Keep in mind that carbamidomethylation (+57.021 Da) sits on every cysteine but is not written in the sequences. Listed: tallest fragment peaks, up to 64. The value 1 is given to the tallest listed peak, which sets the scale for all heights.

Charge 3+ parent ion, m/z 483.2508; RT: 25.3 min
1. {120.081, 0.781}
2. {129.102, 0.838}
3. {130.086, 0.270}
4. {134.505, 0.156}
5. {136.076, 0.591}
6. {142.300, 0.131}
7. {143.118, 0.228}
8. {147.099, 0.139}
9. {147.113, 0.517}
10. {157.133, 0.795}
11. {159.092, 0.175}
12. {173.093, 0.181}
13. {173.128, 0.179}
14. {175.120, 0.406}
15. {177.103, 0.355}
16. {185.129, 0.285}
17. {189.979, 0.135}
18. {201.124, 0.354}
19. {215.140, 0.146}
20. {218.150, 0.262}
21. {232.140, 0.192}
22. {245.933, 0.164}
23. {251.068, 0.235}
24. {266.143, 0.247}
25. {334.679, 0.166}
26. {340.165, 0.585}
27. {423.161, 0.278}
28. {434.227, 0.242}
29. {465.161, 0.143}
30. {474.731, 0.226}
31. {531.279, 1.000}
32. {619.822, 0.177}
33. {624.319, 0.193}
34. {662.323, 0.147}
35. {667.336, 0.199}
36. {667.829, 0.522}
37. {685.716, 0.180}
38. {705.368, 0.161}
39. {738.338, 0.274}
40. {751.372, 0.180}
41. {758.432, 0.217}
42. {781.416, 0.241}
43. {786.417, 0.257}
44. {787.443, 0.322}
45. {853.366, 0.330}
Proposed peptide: ISNRPAFMPSE[Methyl]GK 35% or LSNRPAFMPSE[Methyl]GK 35%
I/L variants: identical fragment masses.
Neutral mass: 1446.731 Da
Fragment ions (first sequence): 531.28 [y5]; 129.10 [y1-H2O]; 120.08 [imm F]; 667.83 [y12²⁺]; 147.11 [y1]; 201.12 [b2]; 130.09 [y1-NH3]; 786.42 [b7]; 266.14 [y5²⁺]; 434.23 [y4]; 758.43 [a7]; 624.32 [y11²⁺]; 173.13 [a2]; 662.32 [y6]

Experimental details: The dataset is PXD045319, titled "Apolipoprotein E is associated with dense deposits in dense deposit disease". Species: Homo sapiens. Sample details: material: laser-microdissected glomeruli (FFPE kidney biopsy). Protein digestion was performed with trypsin.